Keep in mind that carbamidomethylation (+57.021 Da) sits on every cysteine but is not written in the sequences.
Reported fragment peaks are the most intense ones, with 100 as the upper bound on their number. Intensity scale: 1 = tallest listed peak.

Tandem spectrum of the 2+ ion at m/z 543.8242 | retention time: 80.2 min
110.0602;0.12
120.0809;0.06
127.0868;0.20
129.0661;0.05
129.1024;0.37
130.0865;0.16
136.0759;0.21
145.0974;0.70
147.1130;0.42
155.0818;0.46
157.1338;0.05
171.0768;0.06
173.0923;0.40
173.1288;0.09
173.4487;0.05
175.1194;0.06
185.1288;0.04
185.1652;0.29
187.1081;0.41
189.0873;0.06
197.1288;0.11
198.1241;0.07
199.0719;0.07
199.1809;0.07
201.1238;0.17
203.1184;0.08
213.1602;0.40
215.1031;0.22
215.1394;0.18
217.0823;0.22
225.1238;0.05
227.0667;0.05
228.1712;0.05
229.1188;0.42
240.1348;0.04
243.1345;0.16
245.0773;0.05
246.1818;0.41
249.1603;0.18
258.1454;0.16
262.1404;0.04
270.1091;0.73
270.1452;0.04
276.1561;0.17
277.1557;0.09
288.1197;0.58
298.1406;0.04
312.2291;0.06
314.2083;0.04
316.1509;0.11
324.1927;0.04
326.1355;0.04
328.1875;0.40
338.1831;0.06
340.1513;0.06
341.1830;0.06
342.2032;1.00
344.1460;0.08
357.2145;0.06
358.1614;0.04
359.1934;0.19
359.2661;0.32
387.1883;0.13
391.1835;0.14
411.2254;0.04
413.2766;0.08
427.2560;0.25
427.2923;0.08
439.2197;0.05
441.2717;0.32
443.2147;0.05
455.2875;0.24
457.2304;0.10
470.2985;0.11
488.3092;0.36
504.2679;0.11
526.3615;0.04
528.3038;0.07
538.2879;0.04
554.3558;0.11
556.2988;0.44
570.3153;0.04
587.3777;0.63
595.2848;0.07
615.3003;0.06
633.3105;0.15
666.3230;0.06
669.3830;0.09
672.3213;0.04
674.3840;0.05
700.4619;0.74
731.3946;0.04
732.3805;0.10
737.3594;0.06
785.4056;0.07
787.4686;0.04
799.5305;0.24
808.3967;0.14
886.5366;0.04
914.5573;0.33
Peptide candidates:
#1 ATDVIVEIVK (99%)
Modified residues: none; Chemical formula: C49H87N11O16; Mass error: +0.6 ppm; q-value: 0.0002; From protein: Peptidase T (pepT, P58794); Taxon: Fusobacterium nucleatum; Residues whose order the peaks leave open: A1-T2
Identified fragments:
147.1130  y_1+ +K
246.1818  y_2+ +V
359.2661  y_3+ +I
488.3092  y_4+ +E
587.3777  y_5+ +V
700.4619  y_6+ +I
799.5305  y_7+ +V
914.5573  y_8+ +D
173.0923  b_2+ +AT
288.1197  b_3+ +D
387.1883  b_4+ +V
129.1024  y_1-H2O+
130.0865  y_1-NH3+
228.1712  y_2-H2O+
470.2985  y_4-H2O+
155.0818  b_2-H2O+
270.1091  b_3-H2O+
145.0974  a_2+
359.1934  a_4+
298.1406  internal TDV-H2O
312.2291  internal VIV
316.1509  internal TDV
324.1927  internal IVE-H2O
328.1875  internal DVI
342.2032  internal IVE
427.2560  internal DVIV
441.2717  internal VIVE
455.2875  internal IVEI

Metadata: This one is from Fusobacterium nucleatum subsp. nucleatum ATCC 23726. Experimental condition: strain: ATCC 23726; material: cells; genome: NZ_CP028109.1. For digestion, trypsin was used. Spectra from Orbitrap Fusion, fragmentation method HCD.